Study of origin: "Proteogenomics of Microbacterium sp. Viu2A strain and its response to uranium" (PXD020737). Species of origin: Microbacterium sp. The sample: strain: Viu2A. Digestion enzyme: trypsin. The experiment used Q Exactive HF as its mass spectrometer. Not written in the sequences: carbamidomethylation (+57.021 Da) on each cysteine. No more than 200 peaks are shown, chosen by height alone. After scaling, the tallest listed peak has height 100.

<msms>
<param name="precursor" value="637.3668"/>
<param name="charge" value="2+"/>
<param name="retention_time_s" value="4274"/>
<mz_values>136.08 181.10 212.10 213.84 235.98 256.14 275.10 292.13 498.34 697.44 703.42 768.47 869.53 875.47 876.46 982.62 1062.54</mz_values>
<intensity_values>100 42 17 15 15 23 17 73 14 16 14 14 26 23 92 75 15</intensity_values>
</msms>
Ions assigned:
136.08	imm. Y
982.62	y9
292.13	b2
869.53	y8
275.10	b2-NH3
697.44	y6
768.47	y7
498.34	y4
Best match: YQLTAAQPLLR (almost certain)
Formula: C58H96N16O16 | Precursor mass error: +0.0 ppm | Matched intensity: 57% | Cleavages seen: 5 of 10 | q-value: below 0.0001 | Order taken from the database: Y1-Q2, A6-Q7, P8-R11